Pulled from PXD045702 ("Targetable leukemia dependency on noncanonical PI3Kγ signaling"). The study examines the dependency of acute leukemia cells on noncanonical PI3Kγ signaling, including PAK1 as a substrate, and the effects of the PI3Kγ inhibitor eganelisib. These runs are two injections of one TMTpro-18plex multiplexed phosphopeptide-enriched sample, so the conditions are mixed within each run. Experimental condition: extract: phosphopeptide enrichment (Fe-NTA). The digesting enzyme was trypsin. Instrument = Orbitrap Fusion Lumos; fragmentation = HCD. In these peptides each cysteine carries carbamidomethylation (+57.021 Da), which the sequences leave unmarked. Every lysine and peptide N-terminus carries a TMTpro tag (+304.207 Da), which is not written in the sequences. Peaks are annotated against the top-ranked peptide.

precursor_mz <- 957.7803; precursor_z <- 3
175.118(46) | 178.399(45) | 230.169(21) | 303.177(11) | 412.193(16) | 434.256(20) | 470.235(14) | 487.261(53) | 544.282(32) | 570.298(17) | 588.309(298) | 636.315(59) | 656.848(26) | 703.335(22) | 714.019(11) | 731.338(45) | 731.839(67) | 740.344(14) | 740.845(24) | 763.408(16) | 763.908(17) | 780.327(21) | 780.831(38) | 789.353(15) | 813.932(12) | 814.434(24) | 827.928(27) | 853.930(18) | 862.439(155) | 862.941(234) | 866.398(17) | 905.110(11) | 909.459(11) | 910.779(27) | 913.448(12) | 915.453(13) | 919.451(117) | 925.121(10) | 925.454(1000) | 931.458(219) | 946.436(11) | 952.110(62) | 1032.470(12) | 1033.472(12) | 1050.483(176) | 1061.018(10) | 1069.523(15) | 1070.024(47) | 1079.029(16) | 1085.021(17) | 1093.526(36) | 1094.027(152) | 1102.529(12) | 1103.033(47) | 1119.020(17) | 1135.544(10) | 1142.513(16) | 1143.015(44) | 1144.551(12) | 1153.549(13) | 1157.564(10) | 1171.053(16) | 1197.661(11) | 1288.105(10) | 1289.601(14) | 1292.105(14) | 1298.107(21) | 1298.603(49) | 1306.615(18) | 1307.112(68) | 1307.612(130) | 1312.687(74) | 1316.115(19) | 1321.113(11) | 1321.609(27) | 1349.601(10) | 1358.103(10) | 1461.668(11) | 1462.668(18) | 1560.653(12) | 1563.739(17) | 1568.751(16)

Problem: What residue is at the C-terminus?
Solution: R = arginine.

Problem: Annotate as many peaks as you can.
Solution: 175.118 [y1], 303.177 [y2], 487.261 [y4], 588.309 [y5], 703.335 [y6], 866.398 [y7], 1050.483 [y9], 780.327 [y13 2+], 434.256 [b1], 636.315 [b3], 1197.661 [b5], 1312.687 [b6], 656.848 [b6 2+], 763.408 [b8 2+], 827.928 [b9 2+], 1142.513 [b14 2+], 470.235 [y4-NH3], 570.298 [y5-H2O], 1032.470 [y9-H2O], 1461.668 [y13-H3PO4], 731.338 [y13-H3PO4 2+], 1069.523 [y16-H3PO4 2+], 862.439 [b10-H3PO4 2+], 1093.526 [b14-H3PO4 2+], 925.121 [p-H3PO4 3+], 952.110 [p-NH3 3+], 731.839 [y13-H3PO4 2+ iso1], 763.908 [b8 2+ iso1], 780.831 [y13 2+ iso1], 862.941 [b10-H3PO4 2+ iso1], 1033.472 [y9-H2O iso1], 1462.668 [y13-H3PO4 iso1]

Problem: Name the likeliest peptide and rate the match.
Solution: ESDKEDGRES(ph)PSYDTPSQR
Confidence: 99%

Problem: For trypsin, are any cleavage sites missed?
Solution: 2 left uncut: after K4 and R8.

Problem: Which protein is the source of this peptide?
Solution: Sodium bicarbonate cotransporter 3 (SLC4A7, Q9Y6M7), residues 75 to 93.

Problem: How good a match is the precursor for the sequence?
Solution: With a calculated m/z of 957.7812, the error comes to -0.9 ppm.

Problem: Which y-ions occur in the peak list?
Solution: y1, y2, y4, y5, y6, y7, y9 and y13.